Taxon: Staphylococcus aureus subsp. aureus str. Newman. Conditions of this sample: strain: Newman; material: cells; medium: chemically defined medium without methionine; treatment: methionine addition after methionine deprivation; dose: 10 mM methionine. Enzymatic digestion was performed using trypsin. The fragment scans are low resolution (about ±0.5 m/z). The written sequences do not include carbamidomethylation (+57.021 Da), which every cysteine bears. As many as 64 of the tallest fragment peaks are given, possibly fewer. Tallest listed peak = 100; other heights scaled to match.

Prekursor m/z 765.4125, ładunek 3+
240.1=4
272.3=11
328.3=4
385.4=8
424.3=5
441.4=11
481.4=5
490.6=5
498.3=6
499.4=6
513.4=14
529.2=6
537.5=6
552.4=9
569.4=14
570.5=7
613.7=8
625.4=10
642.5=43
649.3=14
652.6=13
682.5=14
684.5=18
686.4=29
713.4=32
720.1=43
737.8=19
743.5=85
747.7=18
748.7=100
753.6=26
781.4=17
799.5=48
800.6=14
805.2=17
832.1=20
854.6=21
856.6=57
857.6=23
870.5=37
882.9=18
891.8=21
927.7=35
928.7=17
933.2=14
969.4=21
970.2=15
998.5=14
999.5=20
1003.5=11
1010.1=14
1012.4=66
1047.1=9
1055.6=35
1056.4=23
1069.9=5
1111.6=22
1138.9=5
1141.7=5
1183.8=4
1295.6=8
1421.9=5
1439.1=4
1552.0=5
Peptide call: GVTVEEAIAQLQQAITEQLSR[Label:13C(6)15N(4)] [99%]
Modified residues: a heavy SILAC label on R21
Elemental formula: C91[13C]6H166N24[15N]4O35
Monoisotopic mass: 2293.2153 Da
Cleavages seen: 15 of 20
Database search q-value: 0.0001
Source protein: Cyclic-di-AMP phosphodiesterase (NWMN_0013, A0A0H3K601)
Position in protein: 631-651
Taxon: Staphylococcus aureus
Precursor neutral mass: 2293.216 Da
Assigned peaks:
272.3,y2
385.4,y3
513.4,y4
642.5,y5
743.5,y6
856.6,y7
927.7,y8
1055.6,y9
1183.8,y10
649.3,y11^2
713.4,y12^2
748.7,y13^2
805.2,y14^2
969.4,y17^2
1069.9,y19^2
686.4,b7
799.5,b8
870.5,b9
998.5,b10
1111.6,b11
684.5,b13^2
720.1,b14^2
1552.0,b15
891.8,b17^2
1012.4,b19^2
625.4,y5-NH3
1010.1,y18-H2O^2
240.1,b3-H2O
781.4,b8-H2O
800.6,b8 M+1
857.6,y7 M+1
928.7,y8 M+1